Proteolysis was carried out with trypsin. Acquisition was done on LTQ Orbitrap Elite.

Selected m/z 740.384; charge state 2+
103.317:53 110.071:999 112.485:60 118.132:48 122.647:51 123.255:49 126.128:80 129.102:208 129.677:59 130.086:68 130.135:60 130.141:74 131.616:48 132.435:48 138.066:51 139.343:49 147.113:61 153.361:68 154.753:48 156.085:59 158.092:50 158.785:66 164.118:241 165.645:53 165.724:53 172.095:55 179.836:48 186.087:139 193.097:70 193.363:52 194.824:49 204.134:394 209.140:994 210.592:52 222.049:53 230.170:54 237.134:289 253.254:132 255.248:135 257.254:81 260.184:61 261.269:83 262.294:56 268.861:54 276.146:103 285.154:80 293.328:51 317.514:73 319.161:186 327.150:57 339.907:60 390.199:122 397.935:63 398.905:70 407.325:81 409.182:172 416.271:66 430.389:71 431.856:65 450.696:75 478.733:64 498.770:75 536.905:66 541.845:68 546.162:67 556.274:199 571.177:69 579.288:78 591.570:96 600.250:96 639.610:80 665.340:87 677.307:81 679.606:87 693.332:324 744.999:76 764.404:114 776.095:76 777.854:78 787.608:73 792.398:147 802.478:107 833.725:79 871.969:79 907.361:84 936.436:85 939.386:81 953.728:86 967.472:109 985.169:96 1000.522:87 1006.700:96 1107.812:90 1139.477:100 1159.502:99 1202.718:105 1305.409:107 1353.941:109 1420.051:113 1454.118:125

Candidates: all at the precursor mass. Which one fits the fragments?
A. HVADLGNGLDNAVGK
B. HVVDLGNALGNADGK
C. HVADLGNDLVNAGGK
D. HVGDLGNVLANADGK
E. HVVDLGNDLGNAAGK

D, sequence HVGDLGNVLANADGK.

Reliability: 99%
Assignments: Imm-H at 110.071, y1-H2O at 129.102, y1-NH3 at 130.086, y1 at 147.113, y2 at 204.134, a2 at 209.140, b2 at 237.134, b3-H2O at 276.146, internal LGN at 285.154, y3 at 319.161, y4 at 390.199, b4 at 409.182, b6 at 579.288, a7 at 665.340, b7 at 693.332, a8 at 764.404, b8 at 792.398